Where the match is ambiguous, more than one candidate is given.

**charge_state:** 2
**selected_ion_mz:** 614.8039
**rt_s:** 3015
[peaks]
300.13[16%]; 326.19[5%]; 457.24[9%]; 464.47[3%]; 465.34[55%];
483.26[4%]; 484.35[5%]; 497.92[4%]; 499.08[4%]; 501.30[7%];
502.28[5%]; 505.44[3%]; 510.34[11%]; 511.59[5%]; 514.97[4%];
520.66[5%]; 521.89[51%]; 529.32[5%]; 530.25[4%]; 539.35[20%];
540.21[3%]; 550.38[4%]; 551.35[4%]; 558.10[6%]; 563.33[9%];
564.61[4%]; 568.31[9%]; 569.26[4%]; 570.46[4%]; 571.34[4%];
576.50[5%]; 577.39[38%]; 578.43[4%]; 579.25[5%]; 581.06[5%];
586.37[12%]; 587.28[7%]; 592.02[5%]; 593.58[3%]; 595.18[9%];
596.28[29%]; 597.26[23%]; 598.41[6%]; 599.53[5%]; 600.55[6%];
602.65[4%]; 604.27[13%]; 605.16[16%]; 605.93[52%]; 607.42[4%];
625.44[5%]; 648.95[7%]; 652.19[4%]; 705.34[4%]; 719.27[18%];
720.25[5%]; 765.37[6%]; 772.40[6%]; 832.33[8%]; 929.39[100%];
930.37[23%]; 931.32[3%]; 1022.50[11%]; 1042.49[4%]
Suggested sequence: ADLPLDFHIMG (secure, 99%)
Chemical formula: C56H85N13O16S | Backbone bonds with an ion: 9 of 10 | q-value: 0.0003 | Order not fixed by the main ion series: H8-I9
Marked peaks: 300.13: b3, 457.24: y4, 465.34: y8²⁺, 510.34: b5, 521.89: y9²⁺, 577.39: b10²⁺, 579.25: y10²⁺, 604.27: y5, 605.93: prec-H2O²⁺, 625.44: b6, 719.27: y6, 720.25: y6 13C, 772.40: b7, 832.33: y7, 929.39: y8, 930.37: y8 13C, 1022.50: b9, 1042.49: y9

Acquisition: Experimental condition: run type: standard; material: synthetic tryptic peptide pool. Instrument: Orbitrap Fusion ETD (fragmentation by CID). MS2 resolution: low (0.5 m/z tolerance). No biological sample was used; the peptides were synthesised.